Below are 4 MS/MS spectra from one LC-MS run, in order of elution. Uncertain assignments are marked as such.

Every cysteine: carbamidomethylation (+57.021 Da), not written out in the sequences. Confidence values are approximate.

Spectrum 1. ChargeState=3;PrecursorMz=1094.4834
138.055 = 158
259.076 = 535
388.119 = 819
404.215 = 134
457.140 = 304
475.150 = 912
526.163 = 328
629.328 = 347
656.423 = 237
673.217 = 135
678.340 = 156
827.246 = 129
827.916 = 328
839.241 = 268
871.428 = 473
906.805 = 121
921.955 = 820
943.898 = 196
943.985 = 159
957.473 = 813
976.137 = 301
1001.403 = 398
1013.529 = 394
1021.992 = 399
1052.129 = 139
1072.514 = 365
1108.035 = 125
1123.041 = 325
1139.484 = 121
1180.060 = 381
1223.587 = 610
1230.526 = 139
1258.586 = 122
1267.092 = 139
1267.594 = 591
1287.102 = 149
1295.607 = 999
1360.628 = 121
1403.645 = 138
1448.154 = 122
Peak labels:
y28(2+) 1295.607
y20(2+) 921.955
y21(2+) 957.473
y26(2+) 1223.587
y19(2+) 871.428
y22(2+) 1021.992
y25(2+) 1180.060
y23(2+) 1072.514
y6 629.328
y18(2+) 827.916
y24(2+) 1123.041
y28-NH3(2+) 1287.102
y27(2+) 1267.092
y30(2+) 1403.645
y3 404.215
y27-NH3(2+) 1258.586
Best match: QMESSEGSSNTTEATSGSGVRGEAGPASGPAQEK (prob. 0.90)

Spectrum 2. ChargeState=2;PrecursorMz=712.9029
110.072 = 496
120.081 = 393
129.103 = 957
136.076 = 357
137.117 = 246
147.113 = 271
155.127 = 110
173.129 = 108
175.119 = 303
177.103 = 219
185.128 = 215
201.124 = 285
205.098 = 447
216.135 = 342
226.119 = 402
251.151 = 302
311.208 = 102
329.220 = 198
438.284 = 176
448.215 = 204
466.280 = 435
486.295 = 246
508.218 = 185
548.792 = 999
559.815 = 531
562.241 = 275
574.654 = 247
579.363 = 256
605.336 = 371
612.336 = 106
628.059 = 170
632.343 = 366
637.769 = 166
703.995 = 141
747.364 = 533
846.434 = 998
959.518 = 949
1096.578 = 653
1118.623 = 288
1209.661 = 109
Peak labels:
y10(2+) 548.792
y8 846.434
y9 959.518
y10 1096.578
y7 747.364
immonium H 110.072
b4 466.280
y11(2+) 605.336
y6 632.343
b2 216.135
y1 175.119
int(LH) 251.151
b5 579.363
int(LA) 185.128
y4 448.215
b3 329.220
a4 438.284
y11 1209.661
b3-H2O 311.208
Best match: SKLHLVDLAGSER (prob. 0.80); SKIHLVDLAGSER (prob. 0.20)

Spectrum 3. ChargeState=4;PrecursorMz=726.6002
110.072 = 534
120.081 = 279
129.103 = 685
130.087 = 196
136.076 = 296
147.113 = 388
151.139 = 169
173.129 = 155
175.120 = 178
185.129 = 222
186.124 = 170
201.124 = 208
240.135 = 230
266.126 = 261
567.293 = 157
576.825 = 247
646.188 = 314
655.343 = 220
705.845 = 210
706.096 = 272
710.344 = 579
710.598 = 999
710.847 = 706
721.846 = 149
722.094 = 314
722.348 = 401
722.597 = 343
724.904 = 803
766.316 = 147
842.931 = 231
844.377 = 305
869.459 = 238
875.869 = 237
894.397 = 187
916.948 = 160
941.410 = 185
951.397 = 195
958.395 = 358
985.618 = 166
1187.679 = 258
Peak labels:
parent-CH4SO(4+) 710.598
parent-CH4SO(4+) 13C 710.847
y1-H2O 129.103
immonium H 110.072
parent-NH3(4+) 722.348
y1 147.113
parent-NH3(4+) 13C 722.597
parent-H2O(4+) 722.094
y10(2+) 576.825
y15(2+) 842.931
y5 655.343
y1-NH3 130.087
b8-H2O 941.410
b5-NH3 567.293
Best match: QLRADMEDLM(ox)SSKDDVGKNVHELEK (prob. 0.40); QLRADM(ox)EDLMSSKDDVGKNVHELEK (prob. 0.20)

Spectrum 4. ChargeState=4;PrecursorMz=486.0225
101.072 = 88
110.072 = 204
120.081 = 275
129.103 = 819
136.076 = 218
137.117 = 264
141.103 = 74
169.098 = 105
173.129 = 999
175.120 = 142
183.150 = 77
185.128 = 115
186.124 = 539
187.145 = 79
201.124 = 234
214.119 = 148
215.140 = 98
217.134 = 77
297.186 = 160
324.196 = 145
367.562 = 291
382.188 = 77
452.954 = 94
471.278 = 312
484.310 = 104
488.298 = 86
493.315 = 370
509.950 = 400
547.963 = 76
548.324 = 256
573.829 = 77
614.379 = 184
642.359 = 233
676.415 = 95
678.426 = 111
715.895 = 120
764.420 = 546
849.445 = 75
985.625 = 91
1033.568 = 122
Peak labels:
a2 173.129
y13(2+) 764.420
int(VN-CO) 186.124
y13(3+) 509.950
immonium F 120.081
b2 201.124
y11(2+) 642.359
immonium H 110.072
int(VN) 214.119
y5(2+) 324.196
y1 175.120
y9 1033.568
y12(2+) 715.895
int(LA) 185.128
int(PFH) 382.188
y10(2+) 573.829
y7 849.445
Best match: TVNVPFHLALSDKKSER (prob. 0.99)

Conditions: Source organism: Homo sapiens. Enzyme: trypsin. Precursors were fragmented using HCD.